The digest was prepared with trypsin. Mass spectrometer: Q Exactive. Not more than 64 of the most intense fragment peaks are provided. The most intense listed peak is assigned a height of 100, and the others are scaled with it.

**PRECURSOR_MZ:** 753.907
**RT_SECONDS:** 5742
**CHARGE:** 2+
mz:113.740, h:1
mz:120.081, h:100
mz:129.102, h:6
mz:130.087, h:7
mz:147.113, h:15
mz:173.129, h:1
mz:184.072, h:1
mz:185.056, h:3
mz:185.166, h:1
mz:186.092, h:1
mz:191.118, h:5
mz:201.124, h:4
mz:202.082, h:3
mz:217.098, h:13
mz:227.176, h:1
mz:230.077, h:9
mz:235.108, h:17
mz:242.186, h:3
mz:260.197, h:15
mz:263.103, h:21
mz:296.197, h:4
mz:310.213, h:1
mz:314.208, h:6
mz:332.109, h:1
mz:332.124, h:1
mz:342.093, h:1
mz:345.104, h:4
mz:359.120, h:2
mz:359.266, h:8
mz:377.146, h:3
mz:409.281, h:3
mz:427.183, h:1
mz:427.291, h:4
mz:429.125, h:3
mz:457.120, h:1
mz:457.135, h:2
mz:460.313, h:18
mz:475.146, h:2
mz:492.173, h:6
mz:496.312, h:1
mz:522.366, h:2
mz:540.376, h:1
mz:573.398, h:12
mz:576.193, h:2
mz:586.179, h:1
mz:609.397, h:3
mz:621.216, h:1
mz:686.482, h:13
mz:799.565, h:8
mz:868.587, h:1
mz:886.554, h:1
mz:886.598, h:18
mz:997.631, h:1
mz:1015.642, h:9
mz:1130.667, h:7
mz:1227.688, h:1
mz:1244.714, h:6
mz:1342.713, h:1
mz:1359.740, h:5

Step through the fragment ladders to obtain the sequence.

Neutral precursor mass: 1505.799 Da, from m/z 753.907 at charge 2+.

y-ion ladder, read starting at the C-terminus, from H2O plus a proton (19.018):
y1 147.113: +128.095 = K
y2 260.197: +113.084 = L/I
y3 359.266: +99.069 = V
y4 460.313: +101.047 = T
y5 573.398: +113.085 = L/I
y6 686.482: +113.084 = L/I
y7 799.565: +113.083 = L/I
y8 886.598: +87.033 = S
y9 1015.642: +129.044 = E
y10 1130.667: +115.025 = D
y11 1244.714: +114.047 = N
y12 1359.740: +115.026 = D
Difference between MH+ and the last y ion: 147.07 = F

Stepping through the b ions from the N-terminus, beginning from a proton (1.007):
b2 263.103: +262.096 = maybe D + F, or M + M; order not shown
b3 377.146: +114.043 = N
b4 492.173: +115.027 = D
b5 621.216: +129.043 = E

The matching sequence is FDNDESLLLTVLK, which has a calculated mass of 1505.798 Da. The steps do not tell L from I, so the letters chosen there are not shown by the ladders.

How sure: very high
Ion assignments: 120.08 is imm(F); 129.10 is y1-H2O; 130.09 is y1-NH3; 147.11 is y1; 173.13 is internal-SL-CO; 201.12 is internal-SL; 202.08 is internal-DN-CO; 227.18 is internal-LL; 230.08 is internal-DN; 235.11 is a2; 242.19 is y2-H2O; 260.20 is y2; 263.10 is b2; 296.20 is internal-SLL-H2O; 314.21 is internal-SLL; 332.11 is internal-DES; 345.10 is internal-DND; 359.12 is internal-NDE; 359.27 is y3; 377.15 is b3; 427.29 is internal-SLLL; 460.31 is y4; 475.15 is b4-NH3; 492.17 is b4; 573.40 is y5; 621.22 is b5; 686.48 is y6; 799.57 is y7; 868.59 is y8-H2O; 886.60 is y8; 997.63 is y9-H2O; 1015.64 is y9; 1130.67 is y10; 1227.69 is y11-NH3; 1244.71 is y11; 1359.74 is y12